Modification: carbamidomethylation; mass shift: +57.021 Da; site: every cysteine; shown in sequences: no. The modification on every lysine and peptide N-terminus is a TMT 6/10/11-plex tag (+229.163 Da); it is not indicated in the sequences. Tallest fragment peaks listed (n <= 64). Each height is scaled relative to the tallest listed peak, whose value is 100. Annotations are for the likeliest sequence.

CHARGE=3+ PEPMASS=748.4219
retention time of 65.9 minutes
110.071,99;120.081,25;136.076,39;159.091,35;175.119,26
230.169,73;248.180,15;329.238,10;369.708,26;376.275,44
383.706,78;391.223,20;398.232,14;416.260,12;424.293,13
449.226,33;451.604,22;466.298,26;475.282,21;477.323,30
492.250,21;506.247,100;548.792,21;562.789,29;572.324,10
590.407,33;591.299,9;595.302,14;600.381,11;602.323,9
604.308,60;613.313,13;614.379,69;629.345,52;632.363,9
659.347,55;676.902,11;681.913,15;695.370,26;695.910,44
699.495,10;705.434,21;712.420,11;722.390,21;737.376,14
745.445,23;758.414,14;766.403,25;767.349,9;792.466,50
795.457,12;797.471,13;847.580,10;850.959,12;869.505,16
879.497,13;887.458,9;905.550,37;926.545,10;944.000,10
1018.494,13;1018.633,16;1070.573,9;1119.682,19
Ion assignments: 376.275 -> y1; 477.323 -> y2; 590.407 -> y3; 705.434 -> y4; 792.466 -> y5; 905.550 -> y6; 1018.633 -> y7; 1119.682 -> y8; 572.324 -> b4; 629.345 -> b5; 766.403 -> b6; 383.706 -> b6^2+; 449.226 -> b7^2+; 506.247 -> b8^2+; 562.789 -> b9^2+; 613.313 -> b10^2+; 604.308 -> b10-H2O^2+; 110.071 -> immonium H; 230.169 -> tag ion
ID: N[+0.9840]GGLGHMNITLLSDITK 95%
Modified residues: deamidation on N1; Calculated monoisotopic mass: 2242.2397 Da; Precursor neutral mass: 2242.244 Da

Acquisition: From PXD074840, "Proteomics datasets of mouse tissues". Sample organism: Mus musculus. Experimental condition: strain: C57BL/6N; sex: male and female mixed in TMT set. The peptides result from digestion with trypsin. How were the spectra acquired? On Orbitrap Exploris 240, using HCD.